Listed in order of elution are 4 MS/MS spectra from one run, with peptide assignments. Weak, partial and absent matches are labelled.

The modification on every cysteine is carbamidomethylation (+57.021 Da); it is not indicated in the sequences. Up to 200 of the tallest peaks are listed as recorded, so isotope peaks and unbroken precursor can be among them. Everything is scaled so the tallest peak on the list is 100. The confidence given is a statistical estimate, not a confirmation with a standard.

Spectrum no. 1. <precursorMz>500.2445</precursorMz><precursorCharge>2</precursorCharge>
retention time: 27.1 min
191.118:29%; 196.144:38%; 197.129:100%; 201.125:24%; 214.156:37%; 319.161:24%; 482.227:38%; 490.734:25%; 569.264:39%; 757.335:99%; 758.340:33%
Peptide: QLSTSYGDK isolated at M+1
Reliability: 99%
Modified residues: none; Chemical formula: C42H67N11O17; Matched intensity: 66%; Neutral mass: 998.474 Da (M+1 peak)
Annotation:
m/z 757.335: y7
m/z 569.264: y5
m/z 482.227: y4
m/z 214.156: a2
m/z 758.340: y7 M+1
m/z 490.734: precursor-18^2
m/z 319.161: y3
m/z 201.125: internal LS

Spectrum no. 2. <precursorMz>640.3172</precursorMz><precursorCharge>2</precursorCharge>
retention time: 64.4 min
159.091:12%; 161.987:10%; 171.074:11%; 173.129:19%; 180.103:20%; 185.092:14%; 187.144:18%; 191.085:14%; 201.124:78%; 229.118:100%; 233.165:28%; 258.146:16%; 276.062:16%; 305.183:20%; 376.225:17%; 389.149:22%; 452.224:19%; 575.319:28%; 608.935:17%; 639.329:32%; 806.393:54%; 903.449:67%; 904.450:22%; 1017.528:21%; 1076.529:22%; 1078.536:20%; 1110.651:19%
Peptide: VEFPSDGELSAK isolated at M+1
Reliability: 80%
Competing matches: something unlisted (20%)
Neutral mass: 1278.620 Da (M+1 peak)
Annotation:
m/z 229.118: b2
m/z 201.124: a2
m/z 903.449: y9
m/z 806.393: y8
m/z 904.450: y9 M+1
m/z 305.183: y3
m/z 452.224: y9^2
m/z 185.092: internal PS

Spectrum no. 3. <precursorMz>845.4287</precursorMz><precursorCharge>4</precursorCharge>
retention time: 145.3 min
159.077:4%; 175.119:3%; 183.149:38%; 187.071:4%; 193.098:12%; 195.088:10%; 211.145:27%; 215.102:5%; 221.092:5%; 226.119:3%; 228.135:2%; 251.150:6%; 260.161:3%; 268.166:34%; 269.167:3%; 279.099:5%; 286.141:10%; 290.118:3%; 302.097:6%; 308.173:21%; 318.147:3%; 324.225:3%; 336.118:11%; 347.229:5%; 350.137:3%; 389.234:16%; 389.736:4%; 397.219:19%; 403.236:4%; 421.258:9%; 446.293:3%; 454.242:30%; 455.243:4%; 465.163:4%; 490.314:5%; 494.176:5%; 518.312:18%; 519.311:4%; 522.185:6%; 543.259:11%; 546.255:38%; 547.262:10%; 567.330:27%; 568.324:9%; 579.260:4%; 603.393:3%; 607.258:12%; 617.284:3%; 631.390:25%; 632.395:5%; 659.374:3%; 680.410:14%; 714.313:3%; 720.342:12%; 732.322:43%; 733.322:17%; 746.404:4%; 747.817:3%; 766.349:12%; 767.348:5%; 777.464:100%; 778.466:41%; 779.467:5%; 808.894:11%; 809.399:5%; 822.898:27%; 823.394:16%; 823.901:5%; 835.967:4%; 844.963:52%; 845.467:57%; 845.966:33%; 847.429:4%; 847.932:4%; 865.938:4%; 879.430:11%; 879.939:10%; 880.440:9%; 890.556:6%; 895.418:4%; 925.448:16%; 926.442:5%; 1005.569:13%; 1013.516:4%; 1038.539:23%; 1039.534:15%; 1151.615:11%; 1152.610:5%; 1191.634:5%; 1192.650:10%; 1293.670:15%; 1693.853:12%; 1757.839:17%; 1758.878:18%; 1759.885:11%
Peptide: AAMM(+31.99)GILGLM(+15.99)VHEEIIPLGYDADLPIIGHLQ
Reliability: 50%
Competing matches: AAM(+31.99)MGILGLM(+15.99)VHEEIIPLGYDADLPIIGHLQ (35%); something unlisted (15%)
Neutral mass: 3377.686 Da
Annotation (best match):
m/z 777.464: y7
m/z 778.466: y7 M+1
m/z 546.255: internal PLGYD
m/z 268.166: internal PLG
m/z 454.242: y4
m/z 567.330: y5
m/z 822.898: b15^2
m/z 631.390: internal PIIGHL
m/z 308.173: internal IGH
m/z 397.219: y3
m/z 518.312: internal PIIGH
m/z 1757.839: b16
m/z 389.234: y7^2
m/z 823.394: b15^2 M+1
m/z 680.410: y6
m/z 1005.569: y9
m/z 607.258: b6
m/z 766.349: b14^2
m/z 720.342: b7
m/z 336.118: internal GYD
m/z 879.430: b16^2
m/z 547.262: internal PLGYD M+1
m/z 879.939: b16^2 M+1
m/z 880.440: b16^2 M+2
m/z 421.258: internal IIGH
m/z 890.556: y8
m/z 302.097: internal DAD
m/z 779.467: y7 M+2
m/z 1191.634: y11
m/z 632.395: internal PIIGHL M+1
m/z 494.176: b5
m/z 823.901: b15^2 M+2
m/z 519.311: internal PIIGH M+1
m/z 579.260: a6
m/z 389.736: y7^2 M+1
m/z 465.163: internal YDAD
m/z 455.243: y4 M+1
m/z 260.161: y2
m/z 269.167: internal PLG M+1
m/z 350.137: internal YDA
m/z 318.147: internal GLM(+15.99)

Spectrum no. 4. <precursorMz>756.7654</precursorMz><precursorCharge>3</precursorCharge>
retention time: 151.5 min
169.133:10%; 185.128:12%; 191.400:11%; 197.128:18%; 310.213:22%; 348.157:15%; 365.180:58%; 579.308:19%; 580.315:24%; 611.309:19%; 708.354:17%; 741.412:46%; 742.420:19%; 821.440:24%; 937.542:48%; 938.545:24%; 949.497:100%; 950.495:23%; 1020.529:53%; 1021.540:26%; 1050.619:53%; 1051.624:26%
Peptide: IGTENLIPVLVVAGALETLW(+31.99)K
Reliability: 40%
Competing matches: something unlisted (60%)
Neutral mass: 2267.274 Da
Annotation:
m/z 949.497: y8
m/z 365.180: y2
m/z 1050.619: b10
m/z 1020.529: y9
m/z 937.542: b9
m/z 741.412: b7
m/z 1021.540: y9 M+1
m/z 1051.624: b10 M+1
m/z 938.545: b9 M+1
m/z 821.440: y6
m/z 950.495: y8 M+1
m/z 310.213: internal IPV
m/z 611.309: b6-17
m/z 742.420: b7 M+1
m/z 579.308: y4
m/z 197.128: internal PV
m/z 708.354: y5
m/z 348.157: y2-17
m/z 185.128: internal AL
m/z 169.133: internal PV-28

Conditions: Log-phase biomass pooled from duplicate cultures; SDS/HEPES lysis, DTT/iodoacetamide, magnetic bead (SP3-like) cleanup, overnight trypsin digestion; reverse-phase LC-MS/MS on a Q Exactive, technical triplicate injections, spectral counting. Recorded for this sample: organism: Thalassiosira pseudonana; strain: CCMP1335; material: whole cells; treatment: cobalt added (no zinc); time: log phase; medium: EDTA-buffered trace metal seawater medium. Digested with trypsin. The mass spectrometer used for acquisition was Q Exactive.